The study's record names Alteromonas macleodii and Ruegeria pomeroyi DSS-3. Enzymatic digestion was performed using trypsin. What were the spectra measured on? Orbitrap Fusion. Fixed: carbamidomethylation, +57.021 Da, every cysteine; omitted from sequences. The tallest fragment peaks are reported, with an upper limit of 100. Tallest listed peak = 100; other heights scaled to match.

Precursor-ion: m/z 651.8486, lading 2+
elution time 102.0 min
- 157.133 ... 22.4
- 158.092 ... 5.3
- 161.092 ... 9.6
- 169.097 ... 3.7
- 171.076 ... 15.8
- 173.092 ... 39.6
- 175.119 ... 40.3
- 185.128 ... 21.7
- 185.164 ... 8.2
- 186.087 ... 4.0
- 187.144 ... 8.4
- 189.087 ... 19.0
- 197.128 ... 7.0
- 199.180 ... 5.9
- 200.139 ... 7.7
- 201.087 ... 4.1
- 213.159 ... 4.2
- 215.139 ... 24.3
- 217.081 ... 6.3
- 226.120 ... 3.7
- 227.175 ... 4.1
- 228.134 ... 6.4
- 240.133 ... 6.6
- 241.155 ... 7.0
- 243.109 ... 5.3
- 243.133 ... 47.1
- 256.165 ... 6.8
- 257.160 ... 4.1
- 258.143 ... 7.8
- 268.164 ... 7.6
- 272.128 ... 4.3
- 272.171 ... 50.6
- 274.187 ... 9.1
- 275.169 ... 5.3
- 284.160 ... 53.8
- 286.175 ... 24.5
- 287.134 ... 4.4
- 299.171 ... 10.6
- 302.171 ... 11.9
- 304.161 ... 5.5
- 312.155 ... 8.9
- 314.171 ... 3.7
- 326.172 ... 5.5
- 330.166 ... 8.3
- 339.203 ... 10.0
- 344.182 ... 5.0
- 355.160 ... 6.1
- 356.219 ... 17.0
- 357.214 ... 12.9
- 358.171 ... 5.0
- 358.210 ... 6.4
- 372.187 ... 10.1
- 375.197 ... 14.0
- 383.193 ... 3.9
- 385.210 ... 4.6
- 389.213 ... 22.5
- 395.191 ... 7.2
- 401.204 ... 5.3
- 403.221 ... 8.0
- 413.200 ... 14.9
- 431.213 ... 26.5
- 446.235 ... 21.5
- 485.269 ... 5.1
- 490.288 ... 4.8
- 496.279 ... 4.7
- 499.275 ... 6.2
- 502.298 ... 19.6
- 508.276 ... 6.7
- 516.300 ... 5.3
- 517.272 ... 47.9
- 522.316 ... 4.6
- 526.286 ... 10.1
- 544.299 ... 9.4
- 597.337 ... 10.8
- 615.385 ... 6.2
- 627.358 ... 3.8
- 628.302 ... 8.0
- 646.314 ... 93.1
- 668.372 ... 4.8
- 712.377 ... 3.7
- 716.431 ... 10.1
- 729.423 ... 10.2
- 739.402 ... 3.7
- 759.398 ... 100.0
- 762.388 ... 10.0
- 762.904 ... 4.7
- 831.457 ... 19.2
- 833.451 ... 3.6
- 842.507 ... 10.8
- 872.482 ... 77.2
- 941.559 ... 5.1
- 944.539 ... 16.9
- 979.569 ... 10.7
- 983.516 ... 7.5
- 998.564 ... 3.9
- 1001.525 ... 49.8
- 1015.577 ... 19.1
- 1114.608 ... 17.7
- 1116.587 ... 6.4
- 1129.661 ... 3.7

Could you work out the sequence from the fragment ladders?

The precursor at m/z 651.8486, charge 2+, has a neutral mass of 1301.683 Da.

The y ladder begins at 19.018 (water plus a proton) and is read from the C-terminus:
y1 175.119: +156.101 = R
y2 304.161: +129.042 = E
y3 375.197: +71.036 = A
y4 446.235: +71.038 = A
y5 517.272: +71.037 = A
y6 646.314: +129.042 = E
y7 759.398: +113.084 = L/I
y8 872.482: +113.084 = L/I
y9 1001.525: +129.043 = E
y10 1114.608: +113.083 = L/I
Subtract the last y ion from the whole peptide (MH+): 188.08 = possibly G + M, or S + T

b ladder, read from the N-terminal end, beginning with a proton (1.007):
b2 189.087: +188.080 = possibly G + M, or S + T
b3 302.171: +113.084 = L/I
b4 431.213: +129.042 = E
b5 544.299: +113.086 = L/I

Together the steps give [188.080 Da]LELLEAAAER, with each open stretch written as its mass. Any L could be I.

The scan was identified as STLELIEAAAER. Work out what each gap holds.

188.080 Da is ST, whose residues add up to 188.080.
Total: 1301.683 Da calculated, 1301.683 Da from the precursor.

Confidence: secure, 99%
Fragment matches: y7+ 759.398 | y6+ 646.314 | y8+ 872.482 | b3-H2O+ 284.160 | y9+ 1001.525 | y5+ 517.272 | LE internal 243.133 | y1+ 175.119 | b4+ 431.213 | TL internal 215.139 | y4+ 446.235 | b2+ 189.087 | y10+ 1114.608 | LEL internal 356.219 | b2-H2O+ 171.076 | b4-H2O+ 413.200 | y3+ 375.197 | b3+ 302.171 | b5-H2O+ 526.286 | a2+ 161.092 | b5+ 544.299 | TL-CO internal 187.144 | y6-H2O+ 628.302 | a4+ 403.221 | y9-H2O+ 983.516 | TL-H2O internal 197.128 | LI-CO internal 199.180 | TLE-H2O internal 326.172 | y2+ 304.161 | y1-NH3+ 158.092 | a5+ 516.300 | y3-NH3+ 358.171 | TLE internal 344.182 | IEAA internal 385.210 | y2-NH3+ 287.134 | EA internal 201.087 | LI internal 227.175 | IEA internal 314.171
Another precursor seems to contribute: TAIALDTILNQK (2+, m/z 650.88): b2+ 173.092 | y2+ 275.169 | b3+ 286.175 | b4+ 357.214 | y3+ 389.213 | y4+ 502.298 | y5+ 615.385 | y6+ 716.431 | y7+ 831.457 | y8+ 944.539 | y9+ 1015.577